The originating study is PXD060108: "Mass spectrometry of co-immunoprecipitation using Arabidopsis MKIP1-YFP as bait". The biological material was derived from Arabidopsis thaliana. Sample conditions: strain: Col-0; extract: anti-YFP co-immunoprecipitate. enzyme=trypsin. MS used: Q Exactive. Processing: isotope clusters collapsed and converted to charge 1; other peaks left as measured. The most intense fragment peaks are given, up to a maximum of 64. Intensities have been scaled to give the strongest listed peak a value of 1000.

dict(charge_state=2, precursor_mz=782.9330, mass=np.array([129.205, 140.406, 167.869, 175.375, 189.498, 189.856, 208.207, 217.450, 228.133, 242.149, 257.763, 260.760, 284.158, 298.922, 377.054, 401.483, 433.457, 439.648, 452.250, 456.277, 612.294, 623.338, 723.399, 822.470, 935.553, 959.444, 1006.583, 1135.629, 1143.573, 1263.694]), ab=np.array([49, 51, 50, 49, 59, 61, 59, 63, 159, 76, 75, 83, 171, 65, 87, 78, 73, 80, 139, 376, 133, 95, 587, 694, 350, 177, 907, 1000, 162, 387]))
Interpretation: STIQEAIVSLAAAYK
Confidence: very strong, 99%
Mods: none; Elemental formula: C70H117N17O23; Monoisotopic mass: 1563.8508 Da; Error: +0.4 ppm; Residues the ladder does not order: S1-I3, S9-A11, A12-K15
Peaks accounted for:
* 452.250 = y4
* 723.399 = y7
* 822.470 = y8
* 935.553 = y9
* 1006.583 = y10
* 1135.629 = y11
* 1263.694 = y12
* 623.338 = y12-H2O++
* 284.158 = b3-H2O
* 612.294 = b6-H2O
* 242.149 = IQ internal